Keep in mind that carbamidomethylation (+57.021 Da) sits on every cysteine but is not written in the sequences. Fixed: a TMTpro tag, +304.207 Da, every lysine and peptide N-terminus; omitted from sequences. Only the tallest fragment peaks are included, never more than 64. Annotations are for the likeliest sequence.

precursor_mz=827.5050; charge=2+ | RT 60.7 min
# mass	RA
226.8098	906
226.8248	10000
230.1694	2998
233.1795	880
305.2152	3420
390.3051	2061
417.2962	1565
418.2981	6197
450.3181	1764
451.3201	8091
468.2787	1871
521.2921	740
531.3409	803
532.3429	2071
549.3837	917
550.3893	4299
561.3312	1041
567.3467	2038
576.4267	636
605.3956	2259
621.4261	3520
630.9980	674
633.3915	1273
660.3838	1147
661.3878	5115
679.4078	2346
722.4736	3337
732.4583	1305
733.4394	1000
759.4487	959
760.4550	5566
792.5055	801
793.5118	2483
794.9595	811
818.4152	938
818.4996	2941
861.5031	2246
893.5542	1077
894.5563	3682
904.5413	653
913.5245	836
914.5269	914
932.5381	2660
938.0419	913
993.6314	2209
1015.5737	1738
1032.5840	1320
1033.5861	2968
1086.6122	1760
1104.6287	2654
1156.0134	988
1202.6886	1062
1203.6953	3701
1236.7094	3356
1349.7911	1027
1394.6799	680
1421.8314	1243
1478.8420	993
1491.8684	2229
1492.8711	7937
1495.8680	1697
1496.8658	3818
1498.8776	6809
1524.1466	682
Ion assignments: [(451.32, "y(1)+"), (550.39, "y(2)+"), (621.43, "y(3)+"), (722.47, "y(4)+"), (793.51, "y(5)+"), (894.56, "y(6)+"), (993.63, "y(7)+"), (1236.71, "y(9)+"), (418.30, "b(1)+"), (532.34, "b(2)+"), (661.39, "b(3)+"), (760.46, "b(4)+"), (861.50, "b(5)+"), (932.54, "b(6)+"), (1033.59, "b(7)+"), (1104.63, "b(8)+"), (1203.70, "b(9)+"), (914.53, "b(6)-H2O+"), (1015.57, "b(7)-H2O+"), (1086.61, "b(8)-H2O+"), (390.31, "a(1)+"), (633.39, "a(3)+"), (732.46, "a(4)+"), (904.54, "a(6)+"), (818.50, "p-H2O++"), (305.22, "cleaved tag")]
Possible identities:
1. INEVTATAVK	0.99
Calculated mass: 1652.9958 Da; Mass error: -0.2 ppm; Explained intensity: 53%; Cleavages seen: 9 of 9; Precursor neutral mass: 1652.995 Da; Stretches of unproven order: none

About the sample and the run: The digest was prepared with trypsin. Mass spectrometer used: Orbitrap Fusion Lumos.